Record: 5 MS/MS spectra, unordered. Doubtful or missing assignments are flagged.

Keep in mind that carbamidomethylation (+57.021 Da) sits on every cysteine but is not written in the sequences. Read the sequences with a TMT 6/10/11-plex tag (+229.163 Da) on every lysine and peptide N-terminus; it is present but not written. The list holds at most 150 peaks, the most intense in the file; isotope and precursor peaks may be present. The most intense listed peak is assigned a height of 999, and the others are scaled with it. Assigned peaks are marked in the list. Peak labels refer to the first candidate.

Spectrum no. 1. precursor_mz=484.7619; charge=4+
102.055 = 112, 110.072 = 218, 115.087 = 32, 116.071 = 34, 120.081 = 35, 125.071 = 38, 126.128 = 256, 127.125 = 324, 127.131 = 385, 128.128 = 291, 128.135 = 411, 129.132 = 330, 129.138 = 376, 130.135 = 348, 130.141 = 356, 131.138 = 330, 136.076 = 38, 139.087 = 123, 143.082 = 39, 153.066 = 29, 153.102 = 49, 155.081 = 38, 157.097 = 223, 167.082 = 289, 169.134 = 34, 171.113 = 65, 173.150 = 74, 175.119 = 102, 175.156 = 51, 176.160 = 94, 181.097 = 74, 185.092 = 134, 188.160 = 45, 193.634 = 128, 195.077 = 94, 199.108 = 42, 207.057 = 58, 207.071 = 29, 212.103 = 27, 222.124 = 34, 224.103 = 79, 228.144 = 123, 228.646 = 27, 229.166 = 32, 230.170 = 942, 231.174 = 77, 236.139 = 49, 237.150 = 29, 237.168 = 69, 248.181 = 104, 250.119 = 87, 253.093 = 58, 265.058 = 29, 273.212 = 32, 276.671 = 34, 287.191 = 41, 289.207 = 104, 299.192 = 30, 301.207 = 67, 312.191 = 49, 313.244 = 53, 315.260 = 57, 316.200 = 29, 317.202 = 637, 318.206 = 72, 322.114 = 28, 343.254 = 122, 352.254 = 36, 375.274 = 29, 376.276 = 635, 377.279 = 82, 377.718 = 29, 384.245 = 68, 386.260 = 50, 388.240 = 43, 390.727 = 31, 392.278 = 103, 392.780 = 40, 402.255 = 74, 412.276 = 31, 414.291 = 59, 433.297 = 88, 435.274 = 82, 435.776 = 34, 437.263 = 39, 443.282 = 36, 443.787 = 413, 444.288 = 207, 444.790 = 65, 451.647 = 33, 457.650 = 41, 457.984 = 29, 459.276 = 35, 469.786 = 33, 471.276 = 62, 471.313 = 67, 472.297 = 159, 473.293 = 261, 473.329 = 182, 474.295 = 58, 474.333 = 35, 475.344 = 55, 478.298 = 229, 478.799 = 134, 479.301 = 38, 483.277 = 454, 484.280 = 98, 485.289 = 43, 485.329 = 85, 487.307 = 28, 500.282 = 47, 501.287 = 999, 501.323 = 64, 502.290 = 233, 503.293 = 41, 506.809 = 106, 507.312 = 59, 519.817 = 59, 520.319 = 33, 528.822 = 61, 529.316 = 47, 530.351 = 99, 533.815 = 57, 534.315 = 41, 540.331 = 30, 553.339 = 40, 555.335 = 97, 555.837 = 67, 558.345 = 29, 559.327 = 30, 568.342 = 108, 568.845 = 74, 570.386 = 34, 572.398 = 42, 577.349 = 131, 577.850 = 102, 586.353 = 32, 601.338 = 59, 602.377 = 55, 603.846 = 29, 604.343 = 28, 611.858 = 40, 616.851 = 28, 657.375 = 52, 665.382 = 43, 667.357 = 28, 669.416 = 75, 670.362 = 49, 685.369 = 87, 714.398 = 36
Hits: unassigned

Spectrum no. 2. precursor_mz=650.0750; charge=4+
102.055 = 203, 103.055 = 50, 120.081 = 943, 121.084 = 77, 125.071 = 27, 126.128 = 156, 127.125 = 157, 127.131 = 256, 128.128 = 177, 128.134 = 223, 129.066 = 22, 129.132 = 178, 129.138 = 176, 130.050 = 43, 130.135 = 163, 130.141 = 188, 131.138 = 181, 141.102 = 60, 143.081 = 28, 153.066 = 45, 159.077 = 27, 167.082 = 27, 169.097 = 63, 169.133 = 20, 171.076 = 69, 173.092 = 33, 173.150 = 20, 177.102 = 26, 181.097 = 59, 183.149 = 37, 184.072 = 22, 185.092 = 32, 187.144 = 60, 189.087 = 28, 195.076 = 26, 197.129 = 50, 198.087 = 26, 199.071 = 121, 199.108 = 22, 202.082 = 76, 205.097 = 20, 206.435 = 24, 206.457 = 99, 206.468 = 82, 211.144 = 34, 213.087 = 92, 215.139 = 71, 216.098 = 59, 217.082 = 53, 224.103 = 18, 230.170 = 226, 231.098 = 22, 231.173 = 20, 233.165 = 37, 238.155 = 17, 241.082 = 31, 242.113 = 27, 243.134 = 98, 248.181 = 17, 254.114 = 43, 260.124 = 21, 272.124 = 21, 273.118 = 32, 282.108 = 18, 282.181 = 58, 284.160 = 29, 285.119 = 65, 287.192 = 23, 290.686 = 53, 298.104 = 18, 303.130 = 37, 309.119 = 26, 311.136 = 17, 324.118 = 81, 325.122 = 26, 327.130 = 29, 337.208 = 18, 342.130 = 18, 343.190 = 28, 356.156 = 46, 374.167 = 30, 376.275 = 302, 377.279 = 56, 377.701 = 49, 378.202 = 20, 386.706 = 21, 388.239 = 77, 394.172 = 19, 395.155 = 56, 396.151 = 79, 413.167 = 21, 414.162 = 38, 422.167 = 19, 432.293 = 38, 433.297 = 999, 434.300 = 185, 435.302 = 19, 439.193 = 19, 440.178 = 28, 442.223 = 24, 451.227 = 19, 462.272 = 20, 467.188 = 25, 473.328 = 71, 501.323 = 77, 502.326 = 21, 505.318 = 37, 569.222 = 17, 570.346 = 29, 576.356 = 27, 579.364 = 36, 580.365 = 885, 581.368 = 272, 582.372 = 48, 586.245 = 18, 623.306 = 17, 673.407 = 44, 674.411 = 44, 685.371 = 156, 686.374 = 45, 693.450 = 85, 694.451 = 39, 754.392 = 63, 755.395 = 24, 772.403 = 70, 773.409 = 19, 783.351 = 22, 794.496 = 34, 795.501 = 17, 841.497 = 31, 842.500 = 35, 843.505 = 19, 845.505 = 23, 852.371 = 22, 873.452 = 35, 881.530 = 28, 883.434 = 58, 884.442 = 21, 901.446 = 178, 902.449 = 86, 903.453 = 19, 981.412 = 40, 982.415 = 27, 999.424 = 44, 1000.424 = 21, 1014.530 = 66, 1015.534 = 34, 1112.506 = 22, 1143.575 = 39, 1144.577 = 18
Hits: unidentified

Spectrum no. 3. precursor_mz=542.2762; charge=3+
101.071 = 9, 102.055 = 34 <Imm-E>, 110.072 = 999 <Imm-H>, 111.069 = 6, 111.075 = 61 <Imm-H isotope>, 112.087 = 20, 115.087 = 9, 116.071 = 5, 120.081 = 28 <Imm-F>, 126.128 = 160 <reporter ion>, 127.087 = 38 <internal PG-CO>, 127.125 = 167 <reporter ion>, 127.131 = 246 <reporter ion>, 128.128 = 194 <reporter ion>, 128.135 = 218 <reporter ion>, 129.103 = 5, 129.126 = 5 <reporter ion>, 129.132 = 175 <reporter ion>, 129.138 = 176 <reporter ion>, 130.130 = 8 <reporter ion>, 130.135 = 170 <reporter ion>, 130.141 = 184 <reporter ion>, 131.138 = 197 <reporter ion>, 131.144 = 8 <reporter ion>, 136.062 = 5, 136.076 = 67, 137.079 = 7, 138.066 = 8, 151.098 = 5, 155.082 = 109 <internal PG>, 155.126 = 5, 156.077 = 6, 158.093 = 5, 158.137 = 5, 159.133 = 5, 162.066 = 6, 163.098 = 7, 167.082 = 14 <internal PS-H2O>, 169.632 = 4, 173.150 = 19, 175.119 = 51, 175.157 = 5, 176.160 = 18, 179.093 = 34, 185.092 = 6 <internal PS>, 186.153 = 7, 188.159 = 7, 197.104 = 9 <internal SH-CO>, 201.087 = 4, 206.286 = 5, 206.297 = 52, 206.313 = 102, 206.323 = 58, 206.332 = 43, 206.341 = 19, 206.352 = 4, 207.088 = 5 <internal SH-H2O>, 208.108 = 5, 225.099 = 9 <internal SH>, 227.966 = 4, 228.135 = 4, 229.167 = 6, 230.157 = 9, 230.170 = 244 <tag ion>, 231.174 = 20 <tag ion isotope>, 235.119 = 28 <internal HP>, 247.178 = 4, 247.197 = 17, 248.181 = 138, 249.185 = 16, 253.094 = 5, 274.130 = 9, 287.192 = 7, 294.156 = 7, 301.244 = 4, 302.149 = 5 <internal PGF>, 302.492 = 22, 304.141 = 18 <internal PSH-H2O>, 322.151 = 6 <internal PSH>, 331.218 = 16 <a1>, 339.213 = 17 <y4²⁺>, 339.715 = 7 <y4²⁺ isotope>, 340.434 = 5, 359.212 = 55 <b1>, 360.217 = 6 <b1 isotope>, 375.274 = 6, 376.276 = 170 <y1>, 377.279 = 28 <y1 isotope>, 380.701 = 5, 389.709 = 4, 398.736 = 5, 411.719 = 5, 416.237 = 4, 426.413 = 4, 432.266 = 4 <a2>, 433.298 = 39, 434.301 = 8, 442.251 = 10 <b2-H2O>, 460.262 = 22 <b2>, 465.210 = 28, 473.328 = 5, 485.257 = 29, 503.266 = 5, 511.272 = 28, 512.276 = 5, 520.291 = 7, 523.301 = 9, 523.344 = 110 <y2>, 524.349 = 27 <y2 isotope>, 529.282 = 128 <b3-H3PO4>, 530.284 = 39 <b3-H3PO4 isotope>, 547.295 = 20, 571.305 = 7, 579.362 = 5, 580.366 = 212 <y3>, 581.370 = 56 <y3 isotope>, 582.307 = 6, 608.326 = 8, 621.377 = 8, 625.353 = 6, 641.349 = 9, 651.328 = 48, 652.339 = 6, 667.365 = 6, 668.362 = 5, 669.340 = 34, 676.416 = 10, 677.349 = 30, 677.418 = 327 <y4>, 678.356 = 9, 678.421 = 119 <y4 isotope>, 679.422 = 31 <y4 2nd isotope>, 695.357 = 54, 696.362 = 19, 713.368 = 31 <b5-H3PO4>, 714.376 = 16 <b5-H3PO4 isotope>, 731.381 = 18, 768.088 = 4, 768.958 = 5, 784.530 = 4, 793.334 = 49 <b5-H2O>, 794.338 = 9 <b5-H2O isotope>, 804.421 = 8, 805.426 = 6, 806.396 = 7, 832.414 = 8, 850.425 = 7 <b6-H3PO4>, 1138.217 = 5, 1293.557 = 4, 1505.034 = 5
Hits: {"ETS[+79.9663]PSHPGFK": "55%", "ETSPS[+79.9663]HPGFK": "45%"}
Too few site-determining ions to place the modification firmly.

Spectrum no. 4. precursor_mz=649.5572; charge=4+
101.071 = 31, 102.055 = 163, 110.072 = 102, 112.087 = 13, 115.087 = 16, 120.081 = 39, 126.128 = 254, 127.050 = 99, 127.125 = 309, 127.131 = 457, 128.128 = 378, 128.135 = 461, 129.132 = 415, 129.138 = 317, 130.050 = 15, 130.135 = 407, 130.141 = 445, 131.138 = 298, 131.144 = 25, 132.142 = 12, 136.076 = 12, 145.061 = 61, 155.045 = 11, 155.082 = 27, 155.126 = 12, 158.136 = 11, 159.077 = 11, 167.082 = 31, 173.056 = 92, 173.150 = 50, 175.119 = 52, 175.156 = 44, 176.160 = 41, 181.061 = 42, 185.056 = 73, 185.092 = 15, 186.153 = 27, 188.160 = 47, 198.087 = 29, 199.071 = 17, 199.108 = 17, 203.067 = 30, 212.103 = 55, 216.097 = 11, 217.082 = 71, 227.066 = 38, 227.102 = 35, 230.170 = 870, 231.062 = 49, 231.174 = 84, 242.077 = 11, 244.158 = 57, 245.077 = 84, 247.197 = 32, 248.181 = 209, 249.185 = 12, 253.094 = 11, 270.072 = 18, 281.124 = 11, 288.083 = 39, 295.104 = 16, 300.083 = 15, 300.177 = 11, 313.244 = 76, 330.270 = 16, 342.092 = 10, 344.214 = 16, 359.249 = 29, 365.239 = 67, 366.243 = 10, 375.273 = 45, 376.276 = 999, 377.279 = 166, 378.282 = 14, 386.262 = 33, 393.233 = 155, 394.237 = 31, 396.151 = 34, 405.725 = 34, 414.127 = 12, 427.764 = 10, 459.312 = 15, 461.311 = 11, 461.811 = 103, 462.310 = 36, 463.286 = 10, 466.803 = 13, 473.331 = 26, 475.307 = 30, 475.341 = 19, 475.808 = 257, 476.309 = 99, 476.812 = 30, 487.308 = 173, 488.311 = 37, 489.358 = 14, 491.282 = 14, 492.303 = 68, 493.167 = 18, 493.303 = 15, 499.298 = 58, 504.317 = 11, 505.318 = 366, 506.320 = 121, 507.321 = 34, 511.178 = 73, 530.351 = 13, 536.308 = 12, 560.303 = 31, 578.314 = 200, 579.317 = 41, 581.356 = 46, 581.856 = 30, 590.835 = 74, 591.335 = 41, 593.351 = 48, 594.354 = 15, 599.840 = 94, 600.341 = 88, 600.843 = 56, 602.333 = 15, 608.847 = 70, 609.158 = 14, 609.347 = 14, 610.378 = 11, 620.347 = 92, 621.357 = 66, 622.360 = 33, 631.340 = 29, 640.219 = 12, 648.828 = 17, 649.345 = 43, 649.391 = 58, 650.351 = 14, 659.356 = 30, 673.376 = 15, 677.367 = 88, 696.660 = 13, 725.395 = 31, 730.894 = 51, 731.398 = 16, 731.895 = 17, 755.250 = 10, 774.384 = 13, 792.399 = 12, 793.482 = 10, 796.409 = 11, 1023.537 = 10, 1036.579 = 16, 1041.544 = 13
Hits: unassigned

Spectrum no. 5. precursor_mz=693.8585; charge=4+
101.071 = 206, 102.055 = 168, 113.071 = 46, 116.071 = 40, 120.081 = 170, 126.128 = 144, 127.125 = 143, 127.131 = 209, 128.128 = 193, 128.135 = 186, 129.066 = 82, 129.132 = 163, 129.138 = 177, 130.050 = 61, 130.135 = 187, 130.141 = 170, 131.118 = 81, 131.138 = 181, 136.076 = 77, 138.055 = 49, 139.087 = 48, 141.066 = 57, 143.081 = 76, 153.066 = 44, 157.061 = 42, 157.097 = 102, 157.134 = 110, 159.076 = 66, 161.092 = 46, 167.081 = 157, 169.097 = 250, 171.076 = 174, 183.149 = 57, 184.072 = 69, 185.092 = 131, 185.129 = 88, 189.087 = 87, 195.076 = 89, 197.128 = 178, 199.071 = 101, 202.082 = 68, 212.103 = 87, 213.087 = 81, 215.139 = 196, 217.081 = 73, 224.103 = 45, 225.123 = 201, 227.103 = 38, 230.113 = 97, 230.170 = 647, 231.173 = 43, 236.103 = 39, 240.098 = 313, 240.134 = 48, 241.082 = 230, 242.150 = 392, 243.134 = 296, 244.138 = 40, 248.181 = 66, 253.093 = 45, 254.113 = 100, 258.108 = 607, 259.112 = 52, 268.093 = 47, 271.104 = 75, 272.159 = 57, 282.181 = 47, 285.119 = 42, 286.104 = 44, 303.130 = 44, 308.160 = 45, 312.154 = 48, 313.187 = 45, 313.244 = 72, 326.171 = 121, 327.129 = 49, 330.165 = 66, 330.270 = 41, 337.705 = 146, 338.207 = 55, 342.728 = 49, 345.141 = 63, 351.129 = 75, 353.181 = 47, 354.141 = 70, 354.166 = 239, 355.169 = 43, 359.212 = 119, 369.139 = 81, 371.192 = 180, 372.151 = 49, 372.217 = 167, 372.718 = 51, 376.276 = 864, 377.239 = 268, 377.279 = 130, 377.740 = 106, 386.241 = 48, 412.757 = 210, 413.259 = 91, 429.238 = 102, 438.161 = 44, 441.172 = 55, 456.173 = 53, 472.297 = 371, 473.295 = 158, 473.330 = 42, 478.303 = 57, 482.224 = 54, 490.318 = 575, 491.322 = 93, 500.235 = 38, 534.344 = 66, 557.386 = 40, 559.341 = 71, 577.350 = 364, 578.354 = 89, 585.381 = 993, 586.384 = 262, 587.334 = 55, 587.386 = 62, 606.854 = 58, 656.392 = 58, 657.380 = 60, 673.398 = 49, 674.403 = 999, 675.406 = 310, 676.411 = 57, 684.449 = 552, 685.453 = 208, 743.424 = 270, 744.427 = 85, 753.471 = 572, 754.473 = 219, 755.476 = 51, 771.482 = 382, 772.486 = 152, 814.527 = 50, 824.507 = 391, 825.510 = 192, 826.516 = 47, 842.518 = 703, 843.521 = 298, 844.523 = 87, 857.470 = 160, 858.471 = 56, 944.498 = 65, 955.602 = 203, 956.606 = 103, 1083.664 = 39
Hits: no reliable match

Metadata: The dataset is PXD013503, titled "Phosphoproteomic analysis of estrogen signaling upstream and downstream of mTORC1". Organism(s): Homo sapiens. MS instrument: Q Exactive.